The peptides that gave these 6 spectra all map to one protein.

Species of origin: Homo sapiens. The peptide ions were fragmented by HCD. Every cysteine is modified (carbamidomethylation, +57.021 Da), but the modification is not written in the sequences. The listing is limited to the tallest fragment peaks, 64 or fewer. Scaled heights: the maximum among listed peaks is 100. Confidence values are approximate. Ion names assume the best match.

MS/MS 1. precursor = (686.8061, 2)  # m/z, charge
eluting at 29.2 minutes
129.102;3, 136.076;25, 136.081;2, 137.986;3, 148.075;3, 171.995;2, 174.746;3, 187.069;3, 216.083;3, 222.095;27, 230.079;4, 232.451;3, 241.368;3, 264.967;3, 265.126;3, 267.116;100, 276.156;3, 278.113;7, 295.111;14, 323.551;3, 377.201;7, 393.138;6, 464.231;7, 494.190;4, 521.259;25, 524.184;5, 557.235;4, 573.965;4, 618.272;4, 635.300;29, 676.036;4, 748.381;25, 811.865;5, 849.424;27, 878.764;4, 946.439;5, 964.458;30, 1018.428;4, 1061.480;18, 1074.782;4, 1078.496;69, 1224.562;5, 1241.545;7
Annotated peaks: 276.156 y2 +EK, 377.201 y3 +T, 464.231 y4 +S, 521.259 y5 +G, 635.300 y6 +N, 748.381 y7 +L, 849.424 y8 +T, 964.458 y9 +D, 1078.496 y10 +N, 1241.545 y11 +Y, 295.111 b2 +MY, 524.184 b4 +ND, 129.102 y1-H2O, 618.272 y6-NH3, 946.439 y9-H2O, 1061.480 y10-NH3, 1224.562 y11-NH3, 267.116 a2, 230.079 internal-ND, 278.113 internal-YN, 393.138 internal-YND, 494.190 internal-YNDT, 136.076 imm(Y)
Best match: MYNDTLNGSTEK, firm, 99%

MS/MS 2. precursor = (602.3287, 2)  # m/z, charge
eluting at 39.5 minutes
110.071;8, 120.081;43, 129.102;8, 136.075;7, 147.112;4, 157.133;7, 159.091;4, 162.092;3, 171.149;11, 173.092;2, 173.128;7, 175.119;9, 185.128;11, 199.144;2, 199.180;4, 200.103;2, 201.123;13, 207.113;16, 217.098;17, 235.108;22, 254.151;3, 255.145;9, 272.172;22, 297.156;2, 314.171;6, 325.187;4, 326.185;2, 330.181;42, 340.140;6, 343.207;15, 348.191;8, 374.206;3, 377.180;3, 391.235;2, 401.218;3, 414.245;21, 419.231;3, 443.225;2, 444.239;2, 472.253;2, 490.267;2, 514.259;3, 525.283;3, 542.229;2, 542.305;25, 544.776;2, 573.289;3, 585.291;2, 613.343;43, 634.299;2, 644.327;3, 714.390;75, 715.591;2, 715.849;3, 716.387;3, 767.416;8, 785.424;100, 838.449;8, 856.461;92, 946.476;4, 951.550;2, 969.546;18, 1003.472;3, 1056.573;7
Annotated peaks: 175.119 y1 +R, 272.172 y2 +P, 343.207 y3 +A, 414.245 y4 +A, 542.305 y5 +Q, 613.343 y6 +A, 714.390 y7 +T, 785.424 y8 +A, 856.461 y9 +A, 969.546 y10 +L, 1056.573 y11 +S, 235.108 b2 +FS, 348.191 b3 +L, 419.231 b4 +A, 490.267 b5 +A, 255.145 y2-NH3, 326.185 y3-NH3, 525.283 y5-NH3, 767.416 y8-H2O, 838.449 y9-H2O, 951.550 y10-H2O, 217.098 b2-H2O, 330.181 b3-H2O, 401.218 b4-H2O, 472.253 b5-H2O, 207.113 a2, 391.235 a4, 157.133 internal-LA-CO, 173.092 internal-AT, 173.128 internal-SL-CO, 185.128 internal-LA, 200.103 internal-AQ, 201.123 internal-SL, 120.081 imm(F)
Best match: FSLAATAQAAPR, firm, 99%

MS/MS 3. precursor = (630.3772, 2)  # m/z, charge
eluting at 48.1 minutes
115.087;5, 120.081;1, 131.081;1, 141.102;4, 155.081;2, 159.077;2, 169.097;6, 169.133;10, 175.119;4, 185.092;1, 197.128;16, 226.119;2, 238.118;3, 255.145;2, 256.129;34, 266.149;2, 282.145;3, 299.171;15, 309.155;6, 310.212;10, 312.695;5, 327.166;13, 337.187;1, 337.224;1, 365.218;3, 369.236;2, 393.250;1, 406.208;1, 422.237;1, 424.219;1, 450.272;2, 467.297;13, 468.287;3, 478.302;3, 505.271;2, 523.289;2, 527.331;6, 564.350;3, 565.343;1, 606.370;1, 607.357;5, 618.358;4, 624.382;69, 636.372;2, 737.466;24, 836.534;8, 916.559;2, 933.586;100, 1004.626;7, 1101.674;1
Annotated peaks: 175.119 y1 +R, 527.331 y5, 624.382 y6 +P, 312.695 y6 2+, 737.466 y7 +L, 369.236 y7 2+, 836.534 y8 +V, 933.586 y9 +P, 467.297 y9 2+, 1004.626 y10 +A, 1101.674 y11 +P, 159.077 b2 +TG, 256.129 b3 +P, 327.166 b4 +A, 424.219 b5 +P, 523.289 b6 +V, 636.372 b7 +L, 607.357 y6-NH3, 916.559 y9-NH3, 238.118 b3-H2O, 309.155 b4-H2O, 406.208 b5-H2O, 505.271 b6-H2O, 618.358 b7-H2O, 131.081 a2, 299.171 a4, 141.102 internal-PA-CO, 155.081 internal-GP, 169.097 internal-PA, 169.133 internal-PV-CO, 197.128 internal-PV, 226.119 internal-GPA, 266.149 internal-PAP, 310.212 internal-PVL, 337.187 internal-PPAA, 365.218 internal-PAPV, 450.272 internal-PPAAL, 478.302 internal-PAPVL
Best match: TGPAPVLPPAALR, firm, 99%

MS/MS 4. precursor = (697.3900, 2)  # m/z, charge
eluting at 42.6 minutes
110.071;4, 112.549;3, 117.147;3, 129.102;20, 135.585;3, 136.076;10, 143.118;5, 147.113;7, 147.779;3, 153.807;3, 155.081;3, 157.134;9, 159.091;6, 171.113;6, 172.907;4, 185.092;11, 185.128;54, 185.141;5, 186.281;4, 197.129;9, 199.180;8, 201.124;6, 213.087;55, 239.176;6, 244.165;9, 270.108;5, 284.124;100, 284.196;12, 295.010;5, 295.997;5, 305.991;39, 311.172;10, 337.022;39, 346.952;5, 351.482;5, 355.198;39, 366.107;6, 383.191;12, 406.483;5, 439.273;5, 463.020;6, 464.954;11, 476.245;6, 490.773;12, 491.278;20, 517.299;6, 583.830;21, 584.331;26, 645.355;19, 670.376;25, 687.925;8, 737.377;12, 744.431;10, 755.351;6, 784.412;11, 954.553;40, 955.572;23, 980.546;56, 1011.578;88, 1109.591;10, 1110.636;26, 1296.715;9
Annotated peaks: 147.113 y1 +K, 517.299 y4 +LQE, 645.355 y5 +Q, 744.431 y6 +V, 954.553 y8 +PI, 1011.578 y9 +G, 1110.636 y10 +V, 1296.715 y12 +DA, 213.087 b2 +PD, 284.124 b3 +A, 383.191 b4 +V, 129.102 y1-H2O, 185.092 a2, 355.198 a4
Best match: PDAVGPIVQLQEK, firm, 99%

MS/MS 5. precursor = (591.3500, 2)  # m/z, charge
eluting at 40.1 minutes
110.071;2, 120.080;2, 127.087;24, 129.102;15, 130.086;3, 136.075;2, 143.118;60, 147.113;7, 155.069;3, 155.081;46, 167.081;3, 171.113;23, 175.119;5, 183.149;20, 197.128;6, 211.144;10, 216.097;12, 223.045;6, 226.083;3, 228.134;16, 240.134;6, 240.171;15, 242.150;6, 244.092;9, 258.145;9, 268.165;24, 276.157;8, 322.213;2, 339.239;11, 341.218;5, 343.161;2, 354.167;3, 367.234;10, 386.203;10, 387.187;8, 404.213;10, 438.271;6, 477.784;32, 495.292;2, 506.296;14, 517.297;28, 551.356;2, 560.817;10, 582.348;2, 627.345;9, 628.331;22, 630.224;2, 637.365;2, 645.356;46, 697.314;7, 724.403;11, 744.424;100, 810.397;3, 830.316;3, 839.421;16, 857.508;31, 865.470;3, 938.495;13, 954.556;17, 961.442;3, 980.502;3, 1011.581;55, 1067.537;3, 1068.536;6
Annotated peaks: 147.113 y1 +K, 276.157 y2 +E, 404.213 y3 +Q, 517.297 y4 +L, 645.356 y5 +Q, 744.424 y6 +V, 857.508 y7 +I, 954.556 y8 +P, 477.784 y8 2+, 1011.581 y9 +G, 506.296 y9 2+, 171.113 b2 +AV, 228.134 b3 +G, 438.271 b5 +PI, 129.102 y1-H2O, 130.086 y1-NH3, 258.145 y2-H2O, 386.203 y3-H2O, 387.187 y3-NH3, 627.345 y5-H2O, 628.331 y5-NH3, 143.118 a2, 127.087 internal-GP-CO, 155.081 internal-GP, 183.149 internal-PI-CO, 211.144 internal-PI, 242.150 internal-QL, 268.165 internal-GPI, 341.218 internal-IVQ, 367.234 internal-VGPI, 551.356 internal-PIVQL
Best match: AVGPIVQLQEK, firm, 99%

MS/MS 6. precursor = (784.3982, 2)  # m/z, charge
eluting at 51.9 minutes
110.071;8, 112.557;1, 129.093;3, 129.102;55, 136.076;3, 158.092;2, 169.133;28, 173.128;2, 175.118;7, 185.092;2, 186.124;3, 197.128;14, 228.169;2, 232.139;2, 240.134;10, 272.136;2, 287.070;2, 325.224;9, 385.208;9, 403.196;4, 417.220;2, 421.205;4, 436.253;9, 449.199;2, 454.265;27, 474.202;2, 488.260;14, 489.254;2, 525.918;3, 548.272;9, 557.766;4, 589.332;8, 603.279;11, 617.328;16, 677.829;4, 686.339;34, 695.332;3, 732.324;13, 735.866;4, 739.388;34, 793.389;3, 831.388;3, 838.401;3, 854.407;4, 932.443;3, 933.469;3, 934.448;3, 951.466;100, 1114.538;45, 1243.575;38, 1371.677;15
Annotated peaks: 175.118 y1 +R, 232.139 y2 +G, 739.388 y6, 854.407 y7 +D, 951.466 y8 +P, 1114.538 y9 +Y, 557.766 y9 2+, 1243.575 y10 +E, 1371.677 y11 +K, 686.339 y11 2+, 735.866 y12 2+ +V, 197.128 b2 +PV, 325.224 b3 +K, 454.265 b4 +E, 617.328 b5 +Y, 158.092 y1-NH3, 933.469 y8-H2O, 934.448 y8-NH3, 677.829 y11-NH3 2+, 436.253 b4-H2O, 169.133 a2, 589.332 a5, 228.169 internal-VK, 403.196 internal-KEY-H2O, 421.205 internal-KEY, 136.076 imm(Y)
Best match: PVKEYPDFNFVGR, firm, 99%

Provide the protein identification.
KH domain-containing RNA-binding protein QKI (QKI, Q96PU8).

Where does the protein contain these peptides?
MYNDTLNGSTEK (56-67), PDAVGPIVQLQEK (73-85), AVGPIVQLQEK (75-85), PVKEYPDFNFVGR (89-101), FSLAATAQAAPR (216-227), TGPAPVLPPAALR (230-242).

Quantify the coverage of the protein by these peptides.
They cover 63 of 341 residues (18%).